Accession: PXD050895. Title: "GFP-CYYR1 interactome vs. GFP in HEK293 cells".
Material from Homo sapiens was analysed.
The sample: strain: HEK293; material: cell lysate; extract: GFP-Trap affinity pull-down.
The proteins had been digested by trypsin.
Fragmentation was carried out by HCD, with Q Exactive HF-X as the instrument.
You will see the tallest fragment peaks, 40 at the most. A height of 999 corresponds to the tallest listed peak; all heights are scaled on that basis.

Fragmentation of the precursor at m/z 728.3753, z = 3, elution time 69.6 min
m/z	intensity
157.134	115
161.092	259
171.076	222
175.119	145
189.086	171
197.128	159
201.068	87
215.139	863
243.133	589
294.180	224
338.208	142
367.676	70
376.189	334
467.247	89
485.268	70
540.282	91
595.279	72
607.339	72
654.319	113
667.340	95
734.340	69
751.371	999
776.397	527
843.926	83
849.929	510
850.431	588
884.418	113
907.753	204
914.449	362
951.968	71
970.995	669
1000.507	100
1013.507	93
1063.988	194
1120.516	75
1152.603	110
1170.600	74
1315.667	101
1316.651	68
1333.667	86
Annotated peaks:
175.119	y1
540.282	y4
654.319	y5
751.371	y6
376.189	y6(2+)
850.431	y7
1013.507	y8
776.397	y13(2+)
849.929	y14(2+)
914.449	y15(2+)
970.995	y16(2+)
243.133	b2
1170.600	b10
1333.667	b11
667.340	b11(2+)
734.340	y6-NH3
367.676	y6-NH3(2+)
338.208	b3-H2O
467.247	b4-H2O
1152.603	b10-H2O
1315.667	b11-H2O
1316.651	b11-NH3
215.139	a2
197.128	int VP
Likeliest peptide: EILEFPARDVYVPNTTYR
Estimated confidence: 99%
Modified residues: none; Theoretical neutral mass: 2182.1059 Da; Error: -0.8 ppm; Matched intensity: 77%; Protein: Dedicator of cytokinesis protein 7 (DOCK7, Q96N67); Organism: Homo sapiens; Order not shown by the fragments: E1-I2, P6-V10, T15-Y17